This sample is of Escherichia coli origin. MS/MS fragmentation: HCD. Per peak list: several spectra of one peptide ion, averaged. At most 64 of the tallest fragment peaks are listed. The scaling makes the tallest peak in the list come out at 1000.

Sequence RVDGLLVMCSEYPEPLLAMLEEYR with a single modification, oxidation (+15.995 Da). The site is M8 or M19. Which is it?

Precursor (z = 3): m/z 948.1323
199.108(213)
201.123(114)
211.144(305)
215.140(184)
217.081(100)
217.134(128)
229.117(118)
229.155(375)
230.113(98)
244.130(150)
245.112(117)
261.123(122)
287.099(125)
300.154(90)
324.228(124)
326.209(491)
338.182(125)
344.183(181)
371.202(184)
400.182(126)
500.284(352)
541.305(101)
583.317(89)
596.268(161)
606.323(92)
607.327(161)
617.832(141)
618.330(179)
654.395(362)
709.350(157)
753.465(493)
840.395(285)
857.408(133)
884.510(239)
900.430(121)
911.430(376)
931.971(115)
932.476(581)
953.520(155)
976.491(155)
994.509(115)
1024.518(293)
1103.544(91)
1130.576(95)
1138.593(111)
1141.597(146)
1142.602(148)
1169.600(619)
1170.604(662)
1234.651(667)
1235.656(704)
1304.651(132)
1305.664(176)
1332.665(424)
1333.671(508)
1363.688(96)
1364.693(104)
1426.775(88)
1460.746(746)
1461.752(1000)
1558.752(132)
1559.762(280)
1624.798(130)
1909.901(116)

The modification is assigned to M8: RVDGLLVM(ox)CSEYPEPLLAMLEEYR. Putting the modification on M8 matches y7 at 911.430, y10 at 1234.651 and y12 at 1460.746; putting it on M19 does not.

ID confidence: very high
Ion assignments:
y2 338.182
y4 596.268
y5 709.350
y6 840.395
y7 911.430
y8 1024.518
y10 1234.651
y10^2 617.832
y11 1363.688
y12 1460.746
b3 371.202
b5 541.305
b6 654.395
b7 753.465
int PLL 324.228
y10^2 isotope 618.330
y10 isotope 1235.656
y11 isotope 1364.693
y12 isotope 1461.752